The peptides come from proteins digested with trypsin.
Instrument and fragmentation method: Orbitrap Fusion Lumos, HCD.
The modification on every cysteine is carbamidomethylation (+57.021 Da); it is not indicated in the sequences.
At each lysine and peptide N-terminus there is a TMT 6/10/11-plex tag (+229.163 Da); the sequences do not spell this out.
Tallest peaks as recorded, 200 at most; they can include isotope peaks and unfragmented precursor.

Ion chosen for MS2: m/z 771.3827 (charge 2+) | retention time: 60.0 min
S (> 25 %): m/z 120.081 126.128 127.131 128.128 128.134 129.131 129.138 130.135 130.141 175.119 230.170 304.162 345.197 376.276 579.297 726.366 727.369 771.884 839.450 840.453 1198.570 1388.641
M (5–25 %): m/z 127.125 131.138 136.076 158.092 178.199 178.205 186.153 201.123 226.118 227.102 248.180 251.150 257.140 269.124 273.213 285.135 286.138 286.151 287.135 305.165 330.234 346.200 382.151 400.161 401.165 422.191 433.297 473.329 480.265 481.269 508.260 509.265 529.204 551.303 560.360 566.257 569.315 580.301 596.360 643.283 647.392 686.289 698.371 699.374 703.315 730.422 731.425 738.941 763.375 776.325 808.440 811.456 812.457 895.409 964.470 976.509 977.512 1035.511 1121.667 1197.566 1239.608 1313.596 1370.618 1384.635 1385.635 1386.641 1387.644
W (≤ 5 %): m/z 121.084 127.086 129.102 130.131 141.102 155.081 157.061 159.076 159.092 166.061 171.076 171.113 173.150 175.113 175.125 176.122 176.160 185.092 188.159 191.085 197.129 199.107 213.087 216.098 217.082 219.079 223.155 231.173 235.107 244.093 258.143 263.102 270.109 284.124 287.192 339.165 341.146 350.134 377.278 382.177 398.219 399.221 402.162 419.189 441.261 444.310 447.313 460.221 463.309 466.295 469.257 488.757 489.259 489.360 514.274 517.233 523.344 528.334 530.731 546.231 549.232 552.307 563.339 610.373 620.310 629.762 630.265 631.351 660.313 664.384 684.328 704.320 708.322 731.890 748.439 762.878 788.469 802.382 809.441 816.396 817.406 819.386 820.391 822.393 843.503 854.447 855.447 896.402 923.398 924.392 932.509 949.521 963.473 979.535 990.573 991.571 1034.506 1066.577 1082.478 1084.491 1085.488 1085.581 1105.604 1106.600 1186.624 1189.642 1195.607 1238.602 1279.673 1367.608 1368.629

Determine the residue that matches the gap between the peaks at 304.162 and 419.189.
Gap of 115.027 observed, consistent with residue mass 115.027 for aspartate (D).

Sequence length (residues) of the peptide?
It contains 10 residues.

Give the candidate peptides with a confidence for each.
DYAFIHFDER - secure

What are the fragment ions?
175.119 = y1 +R, 304.162 = y2 +E, 419.189 = y3 +D, 566.257 = y4 +F, 703.315 = y5 +H, 816.396 = y6 +I, 963.473 = y7 +F, 1034.506 = y8 +A, 1197.566 = y9 +Y, 345.197 = b1 +D, 508.260 = b2 +Y, 579.297 = b3 +A, 726.366 = b4 +F, 839.450 = b5 +I, 976.509 = b6 +H, 488.757 = b6++, 1238.602 = b8 +FD, 684.328 = b9++ +E, 158.092 = y1-NH3, 286.151 = y2-H2O, 287.135 = y2-NH3, 402.162 = y3-NH3, 549.232 = y4-NH3, 686.289 = y5-NH3, 480.265 = a2, 551.303 = a3, 698.371 = a4, 811.456 = a5, 382.177 = internal YAF, 398.219 = internal FIH, 400.161 = internal HFD, 469.257 = internal AFIH, 529.204 = internal HFDE, 120.081 = imm(F), 136.076 = imm(Y), 230.170 = whole tag, 126.128 = tag reporter, 127.125 = tag reporter, 127.131 = tag reporter, 128.128 = tag reporter, 128.134 = tag reporter, 129.131 = tag reporter, 129.138 = tag reporter, 130.131 = tag reporter, 130.135 = tag reporter, 130.141 = tag reporter, 131.138 = tag reporter, 121.084 = imm(F) M+1, 176.122 = y1 M+1, 231.173 = whole tag M+1, 305.165 = y2 M+1, 346.200 = b1 M+1, 401.165 = internal HFD M+1, 481.269 = a2 M+1, 489.259 = b6++ M+1, 509.265 = b2 M+1, 552.307 = a3 M+1, 580.301 = b3 M+1, 699.374 = a4 M+1, 704.320 = y5 M+1, 727.369 = b4 M+1

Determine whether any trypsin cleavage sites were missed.
None.

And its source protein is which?
Heterogeneous nuclear ribonucleoprotein Q (Syncrip, Q7TMK9), residues 372 to 381.

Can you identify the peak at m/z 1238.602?
It is b8 at m/z 1238.602: the first 8 residues (DYAFIHFD), charge 1+.

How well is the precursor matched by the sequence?
By calculation the m/z is 771.3829, which means an error of -0.3 ppm.